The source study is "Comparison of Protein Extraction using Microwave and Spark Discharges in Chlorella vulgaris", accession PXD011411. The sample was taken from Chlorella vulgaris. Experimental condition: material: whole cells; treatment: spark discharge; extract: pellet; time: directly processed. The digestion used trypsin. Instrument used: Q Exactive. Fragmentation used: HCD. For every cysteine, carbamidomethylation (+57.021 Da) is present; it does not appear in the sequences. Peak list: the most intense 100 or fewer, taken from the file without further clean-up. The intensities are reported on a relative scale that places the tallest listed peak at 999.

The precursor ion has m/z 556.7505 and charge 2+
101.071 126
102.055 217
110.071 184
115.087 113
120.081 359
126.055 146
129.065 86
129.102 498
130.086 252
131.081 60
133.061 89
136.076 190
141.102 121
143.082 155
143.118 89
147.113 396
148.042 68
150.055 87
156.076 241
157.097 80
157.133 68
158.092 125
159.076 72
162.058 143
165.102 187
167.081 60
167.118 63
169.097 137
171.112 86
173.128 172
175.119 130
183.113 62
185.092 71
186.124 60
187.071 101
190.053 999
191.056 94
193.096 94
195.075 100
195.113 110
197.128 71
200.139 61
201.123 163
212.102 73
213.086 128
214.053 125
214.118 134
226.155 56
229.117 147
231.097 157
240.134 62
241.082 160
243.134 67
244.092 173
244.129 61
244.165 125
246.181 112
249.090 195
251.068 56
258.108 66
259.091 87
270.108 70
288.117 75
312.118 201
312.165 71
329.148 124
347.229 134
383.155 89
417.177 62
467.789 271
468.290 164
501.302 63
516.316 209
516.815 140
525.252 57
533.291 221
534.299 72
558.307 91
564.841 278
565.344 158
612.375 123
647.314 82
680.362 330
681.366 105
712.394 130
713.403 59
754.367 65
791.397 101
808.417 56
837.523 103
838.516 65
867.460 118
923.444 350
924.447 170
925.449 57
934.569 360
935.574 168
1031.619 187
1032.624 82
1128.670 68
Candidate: [Acetyl]-M[Oxidation]DQFGETVK
Est. probability: 0.99
Other candidates: none
PTMs: acetylation on the N-terminus and oxidation on M1; Theoretical neutral mass: 1111.4856 Da; Precursor error: +0.8 ppm; Bond coverage: 7 of 8; Source protein: Uncharacterized protein (D9Q98_004520, A0A9D4TQ14); Position in protein: 1-9; Organism: Chlorella vulgaris
Fragment assignments: 147.113 (y1 +K) | 246.181 (y2 +V) | 347.229 (y3 +T) | 533.291 (y5 +GE) | 680.362 (y6 +F) | 808.417 (y7 +Q) | 923.444 (y8 +D) | 190.053 (b1 +[Acetyl]-M[Oxidation]) | 129.102 (y1-H2O) | 130.086 (y1-NH3) | 791.397 (y7-NH3) | 241.082 (b2-CH4SO) | 162.058 (a1) | 270.108 (int. GET-H2O) | 288.117 (int. GET) | 101.071 (imm Q) | 102.055 (imm E) | 120.081 (imm F) | 191.056 (b1 13C) | 534.299 (y5 13C) | 681.366 (y6 13C) | 924.447 (y8 13C) | 925.449 (y8 13C2)